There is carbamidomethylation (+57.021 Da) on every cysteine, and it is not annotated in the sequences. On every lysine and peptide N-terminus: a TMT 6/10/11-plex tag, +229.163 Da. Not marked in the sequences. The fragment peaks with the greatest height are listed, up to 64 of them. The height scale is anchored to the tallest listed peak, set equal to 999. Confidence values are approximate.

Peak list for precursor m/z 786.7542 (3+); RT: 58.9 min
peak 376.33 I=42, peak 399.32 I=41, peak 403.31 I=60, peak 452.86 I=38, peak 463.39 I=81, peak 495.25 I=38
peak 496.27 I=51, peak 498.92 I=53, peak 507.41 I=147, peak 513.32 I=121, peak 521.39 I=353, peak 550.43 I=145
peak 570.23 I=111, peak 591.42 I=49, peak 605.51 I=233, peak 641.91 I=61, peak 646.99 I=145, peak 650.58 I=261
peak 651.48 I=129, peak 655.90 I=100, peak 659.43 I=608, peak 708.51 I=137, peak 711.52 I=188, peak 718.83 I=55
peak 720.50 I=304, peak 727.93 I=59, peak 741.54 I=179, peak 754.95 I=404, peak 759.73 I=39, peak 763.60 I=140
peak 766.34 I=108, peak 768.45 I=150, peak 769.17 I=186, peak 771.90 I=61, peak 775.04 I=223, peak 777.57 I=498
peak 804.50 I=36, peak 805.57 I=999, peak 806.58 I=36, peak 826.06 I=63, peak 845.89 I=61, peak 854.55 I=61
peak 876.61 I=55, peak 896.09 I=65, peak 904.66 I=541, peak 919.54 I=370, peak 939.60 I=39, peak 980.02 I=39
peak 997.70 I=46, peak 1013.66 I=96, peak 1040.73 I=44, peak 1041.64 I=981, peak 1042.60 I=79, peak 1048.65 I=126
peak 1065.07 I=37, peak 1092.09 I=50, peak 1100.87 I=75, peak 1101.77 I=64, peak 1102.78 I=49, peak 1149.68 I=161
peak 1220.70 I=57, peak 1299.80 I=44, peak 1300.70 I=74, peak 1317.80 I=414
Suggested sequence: GIGLGNYHPATENPGTSSK
Certainty: 99%
Mods: only the fixed ones | Chemical formula: C97[13C]8H166N26[15N]2O33 | Monoisotopic mass: 2357.2381 Da | Matched intensity: 78% | Protein match: Adenomatous polyposis coli protein (APC, P25054) | Organism: Homo sapiens | Neutral mass: 2357.241 Da | Order taken from the database: G1-I2, G3-N6
Peak identities: 805.57 -> y6, 1041.64 -> b8, 659.43 -> y11 2+, 904.66 -> b7, 777.57 -> b13 2+, 1317.80 -> y11, 919.54 -> y7, 521.39 -> b8 2+, 720.50 -> b12 2+, 650.58 -> y11-H2O 2+, 605.51 -> b10 2+, 711.52 -> b12-H2O 2+, 741.54 -> b6, 1149.68 -> y9, 768.45 -> b13-H2O 2+, 550.43 -> y3, 646.99 -> b11-H2O 2+, 708.51 -> y5, 651.48 -> y4, 1048.65 -> y8, 570.23 -> b9 2+, 655.90 -> b11 2+, 1013.66 -> a8, 463.39 -> y2, 1042.60 -> b8 13C, 1300.70 -> y11-NH3, 896.09 -> b16-H2O 2+, 826.06 -> b14 2+, 854.55 -> b15 2+, 403.31 -> y6 2+, 727.93 -> y12 2+, 1220.70 -> y10, 876.61 -> a7, 1299.80 -> y11-H2O, 376.33 -> y1, 939.60 -> b17-H2O 2+, 980.02 -> y17 2+, 806.58 -> y6 13C

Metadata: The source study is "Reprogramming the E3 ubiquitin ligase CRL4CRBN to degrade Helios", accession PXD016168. The material is from Homo sapiens. The sample: run type: fraction series; strain: Jurkat; material: cells; health: T-cell acute lymphoblastic leukemia cell line; time: 4 hours; tmt channels: vehicle (DMSO) x3, ALV1 1 µM, ALV2 1 µM; fraction: 17. Peptides were produced with trypsin as the protease. Note that the data were acquired on Orbitrap Fusion Lumos with CID fragmentation. Fragment masses are of low resolution, good to about 0.5 m/z.